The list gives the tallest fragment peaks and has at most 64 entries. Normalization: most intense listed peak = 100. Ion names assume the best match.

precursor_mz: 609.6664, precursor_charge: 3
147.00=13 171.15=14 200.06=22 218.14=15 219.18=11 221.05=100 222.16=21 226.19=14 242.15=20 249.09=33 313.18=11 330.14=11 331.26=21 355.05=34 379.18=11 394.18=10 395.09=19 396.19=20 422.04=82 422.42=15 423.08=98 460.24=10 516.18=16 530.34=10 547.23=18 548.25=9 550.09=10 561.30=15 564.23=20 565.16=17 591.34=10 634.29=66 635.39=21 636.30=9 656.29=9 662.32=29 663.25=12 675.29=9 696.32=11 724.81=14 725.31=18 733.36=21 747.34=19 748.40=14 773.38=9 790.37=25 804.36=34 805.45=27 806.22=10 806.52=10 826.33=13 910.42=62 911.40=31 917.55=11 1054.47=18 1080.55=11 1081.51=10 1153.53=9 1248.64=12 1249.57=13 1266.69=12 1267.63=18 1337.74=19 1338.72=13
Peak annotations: 147.00 is y_1; 218.14 is y_2; 331.26 is y_3; 460.24 is y_4; 547.23 is y_5; 634.29 is y_6; 747.34 is y_7; 804.36 is y_8; 917.55 is y_9; 1054.47 is y_10; 1153.53 is y_11; 1266.69 is y_12; 1337.74 is y_13; 733.36 is y_14(2+); 790.37 is y_15(2+); 249.09 is b_2; 561.30 is b_5; 773.38 is b_7; 910.42 is b_8; 1080.55 is b_10; 200.06 is y_2-H2O; 313.18 is y_3-H2O; 1248.64 is y_12-H2O; 656.29 is b_6-H2O; 675.29 is b_13-H2O(2+); 221.05 is a_2; 635.39 is y_6 13C; 911.40 is b_8 13C; 1338.72 is y_13 13C
Proposed sequence: TFIQALVDLGLSSEIAK and a sodium ion in place of a proton (+21.982 Da), position not fixed by the fragments - 0.90

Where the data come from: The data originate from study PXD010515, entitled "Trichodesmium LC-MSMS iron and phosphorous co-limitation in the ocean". Sample: Trichodesmium erythraeum IMS101. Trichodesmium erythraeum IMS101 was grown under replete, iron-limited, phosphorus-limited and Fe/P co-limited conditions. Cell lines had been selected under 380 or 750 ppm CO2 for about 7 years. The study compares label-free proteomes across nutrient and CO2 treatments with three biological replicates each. Recorded for this sample: strain: IMS101. Protein cleavage by trypsin. Tandem mass spectra were obtained on Orbitrap Fusion. MS2 resolution: low (0.5 m/z tolerance).